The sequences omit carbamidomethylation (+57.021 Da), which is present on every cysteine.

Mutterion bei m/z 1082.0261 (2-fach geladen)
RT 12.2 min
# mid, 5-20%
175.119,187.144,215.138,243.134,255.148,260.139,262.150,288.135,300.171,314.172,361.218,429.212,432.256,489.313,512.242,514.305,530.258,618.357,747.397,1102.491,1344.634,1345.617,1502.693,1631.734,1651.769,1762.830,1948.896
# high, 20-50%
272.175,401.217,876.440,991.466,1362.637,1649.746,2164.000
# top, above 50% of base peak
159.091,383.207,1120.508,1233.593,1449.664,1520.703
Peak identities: 175.119 y1 +R, 262.150 y2 +S, 361.218 y3 +V, 489.313 y4 +K, 618.357 y5 +E, 747.397 y6 +E, 876.440 y7 +E, 991.466 y8 +D, 1120.508 y9 +E, 1233.593 y10 +I, 1362.637 y11 +E, 1449.664 y12 +S, 1520.703 y13 +A, 1649.746 y14 +E, 1762.830 y15 +L, 1948.896 y16 +W, 215.138 b2 +LT, 401.217 b3 +W, 514.305 b4 +L, 1102.491 y9-18, 1344.634 y11-18, 1345.617 y11-17, 1502.693 y13-18, 1631.734 y14-18, 383.207 b3-18, 187.144 a2, 243.134 int. LE, 260.139 int. TW-28, 272.175 int. WL-28, 288.135 int. TW, 300.171 int. WL, 314.172 int. LEA, 429.212 int. WLE, 530.258 int. TWLE, 159.091 Imm-W
Sequence: LTWLEASEIEDEEEKVSR (99%)
Modifications: none; Formula: C93H147N23O36; Monoisotopic mass: 2162.0379 Da; Measured neutral mass: 2162.038 Da

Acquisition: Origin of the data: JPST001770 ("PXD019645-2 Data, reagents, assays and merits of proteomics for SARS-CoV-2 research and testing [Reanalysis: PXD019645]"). Digest: trypsin. Data acquired on Orbitrap Fusion Lumos.